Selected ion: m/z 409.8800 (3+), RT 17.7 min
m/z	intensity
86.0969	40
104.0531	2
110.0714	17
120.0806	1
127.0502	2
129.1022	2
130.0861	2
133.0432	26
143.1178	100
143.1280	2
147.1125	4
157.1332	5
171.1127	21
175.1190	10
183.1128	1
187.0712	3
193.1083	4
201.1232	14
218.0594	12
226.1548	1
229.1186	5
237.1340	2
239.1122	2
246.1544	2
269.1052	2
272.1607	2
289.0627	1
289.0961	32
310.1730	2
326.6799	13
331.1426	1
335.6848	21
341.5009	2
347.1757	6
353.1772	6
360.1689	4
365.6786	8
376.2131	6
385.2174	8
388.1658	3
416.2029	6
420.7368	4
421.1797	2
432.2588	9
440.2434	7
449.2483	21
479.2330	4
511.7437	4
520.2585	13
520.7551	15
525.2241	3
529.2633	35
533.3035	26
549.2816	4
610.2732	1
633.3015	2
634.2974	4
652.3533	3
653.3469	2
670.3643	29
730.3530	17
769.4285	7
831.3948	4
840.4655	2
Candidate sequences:
* GLC(+57.02)GAVHTSVAR | 99%
Modified residues: carbamidomethylation on C3; Chemical formula: C50H86N18O16S; Monoisotopic mass: 1226.6190 Da; Cleavages seen: 9 of 11; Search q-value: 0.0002; Taxon: Psylliodes chrysocephalus; Residues the ladder does not order: G1-L2, S9-V10
Annotation:
86.0969	40	immonium L/I
104.0531	2	?
110.0714	17	immonium H
120.0806	1	?
127.0502	2	?
129.1022	2	?
130.0861	2	?
133.0432	26	immonium C(cam)
143.1178	100	a2
143.1280	2	?
147.1125	4	?
157.1332	5	?
171.1127	21	b2
175.1190	10	y1
183.1128	1	?
187.0712	3	?
193.1083	4	?
201.1232	14	?
218.0594	12	C(+57.02)G internal
226.1548	1	?
229.1186	5	?
237.1340	2	VH internal
239.1122	2	HT internal
246.1544	2	y2
269.1052	2	?
272.1607	2	?
289.0627	1	?
289.0961	32	C(+57.02)GA internal
310.1730	2	?
326.6799	13	y6-H2O²⁺
331.1426	1	b3
335.6848	21	y6²⁺
341.5009	2	?
347.1757	6	?
353.1772	6	y10³⁺
360.1689	4	a4
365.6786	8	?
376.2131	6	y7-H2O²⁺
385.2174	8	y7²⁺
388.1658	3	b4
416.2029	6	?
420.7368	4	y8²⁺
421.1797	2	?
432.2588	9	y4
440.2434	7	y9-H2O²⁺
449.2483	21	y9²⁺
479.2330	4	?
511.7437	4	?
520.2585	13	y10-H2O²⁺
520.7551	15	y10-NH3²⁺
525.2241	3	?
529.2633	35	y10²⁺
533.3035	26	y5
549.2816	4	?
610.2732	1	?
633.3015	2	?
634.2974	4	?
652.3533	3	y6-H2O
653.3469	2	?
670.3643	29	y6
730.3530	17	?
769.4285	7	y7
831.3948	4	?
840.4655	2	y8

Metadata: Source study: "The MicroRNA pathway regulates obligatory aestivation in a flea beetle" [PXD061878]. Origin (species): Psylliodes chrysocephalus. Sample details: material: whole body, adult females (pool of 4). Protein digestion was performed with trypsin. Instrument: Q Exactive, HCD.